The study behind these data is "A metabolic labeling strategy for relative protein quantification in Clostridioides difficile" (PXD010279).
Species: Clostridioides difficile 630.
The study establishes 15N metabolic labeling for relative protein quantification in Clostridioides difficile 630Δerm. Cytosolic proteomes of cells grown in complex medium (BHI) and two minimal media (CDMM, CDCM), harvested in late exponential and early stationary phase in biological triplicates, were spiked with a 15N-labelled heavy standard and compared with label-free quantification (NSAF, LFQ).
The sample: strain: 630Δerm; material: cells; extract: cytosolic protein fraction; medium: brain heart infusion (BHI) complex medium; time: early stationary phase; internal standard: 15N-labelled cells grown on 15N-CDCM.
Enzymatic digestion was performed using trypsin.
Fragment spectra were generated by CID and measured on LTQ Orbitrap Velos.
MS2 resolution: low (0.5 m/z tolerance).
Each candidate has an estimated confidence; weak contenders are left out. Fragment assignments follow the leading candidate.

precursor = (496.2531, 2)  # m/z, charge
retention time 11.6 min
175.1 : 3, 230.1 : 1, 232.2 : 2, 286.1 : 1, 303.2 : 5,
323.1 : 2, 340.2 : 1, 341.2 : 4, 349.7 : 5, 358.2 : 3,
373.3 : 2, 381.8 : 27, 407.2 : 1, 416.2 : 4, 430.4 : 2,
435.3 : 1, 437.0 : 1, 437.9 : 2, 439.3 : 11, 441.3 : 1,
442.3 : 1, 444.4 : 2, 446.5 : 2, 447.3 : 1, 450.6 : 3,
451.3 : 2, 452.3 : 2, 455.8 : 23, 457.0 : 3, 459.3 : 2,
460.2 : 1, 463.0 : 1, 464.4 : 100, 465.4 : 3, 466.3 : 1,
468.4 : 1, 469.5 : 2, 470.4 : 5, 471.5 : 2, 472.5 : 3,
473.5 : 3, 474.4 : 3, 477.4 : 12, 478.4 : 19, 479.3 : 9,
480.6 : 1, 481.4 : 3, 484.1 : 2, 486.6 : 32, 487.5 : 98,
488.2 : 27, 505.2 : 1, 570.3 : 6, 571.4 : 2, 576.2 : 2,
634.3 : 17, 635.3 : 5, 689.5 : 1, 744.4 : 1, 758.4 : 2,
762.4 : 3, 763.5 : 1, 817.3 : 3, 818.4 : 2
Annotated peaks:
| m/z | ion |
|---|---|
| 175.1 | y1 |
| 303.2 | y2 |
| 416.2 | y3 |
| 634.3 | y5 |
| 762.4 | y6 |
| 381.8 | y6++ |
| 439.3 | y7++ |
| 358.2 | b3 |
| 817.3 | b7 |
| 470.4 | y4-NH3 |
| 341.2 | b3-NH3 |
| 488.2 | b4-NH3 |
| 487.5 | p-H2O++ |
| 635.3 | y5 13C |
| 763.5 | y6 13C |
Candidate: NDKM(ox)ALQR - near certain, 99%
Mods: oxidation on M4; Calculated monoisotopic mass: 990.4917 Da; Precursor mass error: -0.0 ppm; Intensity explained: 43%; Protein: Chaperone protein DnaK (dnaK, Q182E8); Taxon: Clostridioides difficile; Residues the ladder does not order: M4-A5